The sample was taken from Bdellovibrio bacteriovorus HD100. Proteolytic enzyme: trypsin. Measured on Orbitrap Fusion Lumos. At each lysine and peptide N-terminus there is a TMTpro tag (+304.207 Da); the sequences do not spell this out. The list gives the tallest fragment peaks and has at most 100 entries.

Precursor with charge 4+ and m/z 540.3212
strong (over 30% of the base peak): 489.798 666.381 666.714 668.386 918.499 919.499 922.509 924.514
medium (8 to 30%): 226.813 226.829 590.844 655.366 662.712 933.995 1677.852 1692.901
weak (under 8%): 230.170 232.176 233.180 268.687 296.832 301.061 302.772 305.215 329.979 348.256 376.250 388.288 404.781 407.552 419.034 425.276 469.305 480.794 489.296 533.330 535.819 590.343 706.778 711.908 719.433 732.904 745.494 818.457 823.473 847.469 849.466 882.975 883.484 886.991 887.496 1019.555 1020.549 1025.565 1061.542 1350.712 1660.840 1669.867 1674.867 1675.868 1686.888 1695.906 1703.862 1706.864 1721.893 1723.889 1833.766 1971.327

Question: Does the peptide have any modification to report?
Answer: Negative.

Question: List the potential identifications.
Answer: AKEQDELKER
Assignment confidence: confident, 99%

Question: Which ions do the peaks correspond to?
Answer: 305.215 tag ion, 348.256 a1, 376.250 b1, 404.781 b2++, 425.276 y4++, 469.305 b3++, 480.794 y5-H2O++, 489.798 y5++, 533.330 b4++, 535.819 precursor-H2O++++, 590.844 b5++, 655.366 b6++, 711.908 b7++, 719.433 y3-NH3, 1350.712 y8

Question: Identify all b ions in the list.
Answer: b1, b2, b3, b4, b5, b6 and b7.

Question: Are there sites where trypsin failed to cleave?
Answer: Total missed: 2 (after K2 and K8).

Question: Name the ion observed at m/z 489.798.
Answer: That's y5++ at m/z 489.798, in other words the last 5 residues (ELKER), charge 2+.